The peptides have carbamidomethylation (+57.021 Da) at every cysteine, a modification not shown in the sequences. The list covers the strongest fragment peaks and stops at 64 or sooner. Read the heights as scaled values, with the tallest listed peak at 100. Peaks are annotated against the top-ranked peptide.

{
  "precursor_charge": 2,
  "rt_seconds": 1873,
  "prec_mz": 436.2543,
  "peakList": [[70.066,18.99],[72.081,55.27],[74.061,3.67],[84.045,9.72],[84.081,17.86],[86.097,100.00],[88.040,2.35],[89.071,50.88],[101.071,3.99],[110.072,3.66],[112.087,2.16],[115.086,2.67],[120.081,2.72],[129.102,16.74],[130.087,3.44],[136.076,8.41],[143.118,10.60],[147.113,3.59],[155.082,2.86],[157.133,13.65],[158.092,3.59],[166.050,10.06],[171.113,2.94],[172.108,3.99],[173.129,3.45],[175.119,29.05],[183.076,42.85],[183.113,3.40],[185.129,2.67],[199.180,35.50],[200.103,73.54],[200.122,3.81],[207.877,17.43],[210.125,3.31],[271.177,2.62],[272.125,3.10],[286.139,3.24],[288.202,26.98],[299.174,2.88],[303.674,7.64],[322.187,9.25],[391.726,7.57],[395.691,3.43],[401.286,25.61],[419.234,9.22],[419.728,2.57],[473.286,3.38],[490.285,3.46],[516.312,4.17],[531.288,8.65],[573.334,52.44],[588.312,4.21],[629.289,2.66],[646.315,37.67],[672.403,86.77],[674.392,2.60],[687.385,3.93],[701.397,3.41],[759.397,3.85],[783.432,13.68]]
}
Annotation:
175.119 y1 +R
288.202 y2 +I
401.286 y3 +L
516.312 y4 +D
573.334 y5 +G
672.403 y6 +V
200.103 b2 +AQ
299.174 b3 +V
158.092 y1-NH3
783.432 y7-NH3
391.726 y7-H2O++
183.076 b2-NH3
172.108 a2
271.177 a3
272.125 VGD internal
286.139 GDL internal
72.081 imm V
84.045 imm Q-NH3
86.097 imm L/I
88.040 imm D
101.071 imm Q
112.087 imm R-NH3
Putative peptide: AQVGDLIR, 0.99
Formula: C37H66N12O12
Calculated mass: 870.4923 Da
Explained intensity: 61%
Backbone bonds with an ion: 6 of 7
Measured neutral mass: 870.494 Da
Order not fixed by the main ion series: A1-Q2

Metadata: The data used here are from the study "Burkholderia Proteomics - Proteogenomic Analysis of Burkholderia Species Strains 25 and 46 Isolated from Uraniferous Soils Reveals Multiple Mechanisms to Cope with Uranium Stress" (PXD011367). The sample material stems from Burkholderia sp. H5.7(2011). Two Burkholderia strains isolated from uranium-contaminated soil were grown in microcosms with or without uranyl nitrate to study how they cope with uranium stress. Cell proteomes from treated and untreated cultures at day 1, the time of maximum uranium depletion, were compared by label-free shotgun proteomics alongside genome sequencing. Cell pellets lysed in SDS buffer with freeze-thaw and bead beating; SDS-PAGE lanes cut into four sections, in-gel trypsin digestion; nanoLC C18 60 min gradient, Q Exactive HF data-dependent MS/MS; three technical replicates. Recorded for this sample: strain: SRS-46; genome: SAMN08567954; material: cells; treatment: uranyl nitrate; dose: 1000 µM uranium; time: 1 day; medium: 4 M medium with 0.04% yeast extract. The digest was prepared with trypsin.